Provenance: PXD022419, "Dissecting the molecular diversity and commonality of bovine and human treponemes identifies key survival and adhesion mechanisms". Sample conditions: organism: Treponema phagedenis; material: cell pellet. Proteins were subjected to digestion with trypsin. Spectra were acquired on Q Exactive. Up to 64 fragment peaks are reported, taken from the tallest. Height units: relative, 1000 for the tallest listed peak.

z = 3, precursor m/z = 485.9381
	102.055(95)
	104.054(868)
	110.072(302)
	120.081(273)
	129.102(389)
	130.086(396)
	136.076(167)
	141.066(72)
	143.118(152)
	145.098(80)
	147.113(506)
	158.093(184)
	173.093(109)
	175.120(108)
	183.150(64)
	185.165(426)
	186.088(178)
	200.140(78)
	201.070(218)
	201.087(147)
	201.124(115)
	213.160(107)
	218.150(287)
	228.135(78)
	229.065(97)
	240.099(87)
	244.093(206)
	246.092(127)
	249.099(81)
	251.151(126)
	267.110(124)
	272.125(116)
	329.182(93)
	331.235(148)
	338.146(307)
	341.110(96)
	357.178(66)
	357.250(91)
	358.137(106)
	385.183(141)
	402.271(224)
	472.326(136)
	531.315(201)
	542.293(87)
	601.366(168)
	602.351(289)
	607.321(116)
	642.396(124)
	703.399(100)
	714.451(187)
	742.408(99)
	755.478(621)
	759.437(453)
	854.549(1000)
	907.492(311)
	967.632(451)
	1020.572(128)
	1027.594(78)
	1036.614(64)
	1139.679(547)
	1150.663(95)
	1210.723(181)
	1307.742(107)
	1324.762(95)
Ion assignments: {"147.113": "y1 +K", "357.250": "y3 +PI", "642.396": "y5 +RE", "755.478": "y6 +I", "854.549": "y7 +V", "967.632": "y8 +I", "1139.679": "y10 +GD", "1210.723": "y11 +A", "1324.762": "y12 +N", "246.092": "b2 +MN", "129.102": "y1-H2O", "130.086": "y1-NH3", "1307.742": "y12-NH3", "229.065": "b2-NH3", "244.093": "int. AGD", "357.178": "int. AGDI", "358.137": "int. NAGD", "102.055": "Imm-E", "104.054": "Imm-M"}
Best match: MNAGDIVIREPIK [high]
PTMs: none; Theoretical neutral mass: 1454.7915 Da; Precursor mass error: +0.6 ppm; Intensity explained: 46%; Cleavages seen: 9 of 12; From protein: Tetratricopeptide repeat protein (FUT82_15070, A0A0B7GWD4)
Looks chimeric with: VAEHLGFTAEALAK, 3+, precursor 486.27. Ions: y2 218.150, y3 331.235, y4 402.271, y5 531.315, y6 602.351, b6 607.321, y7 703.399, y9 907.492, y10 1020.572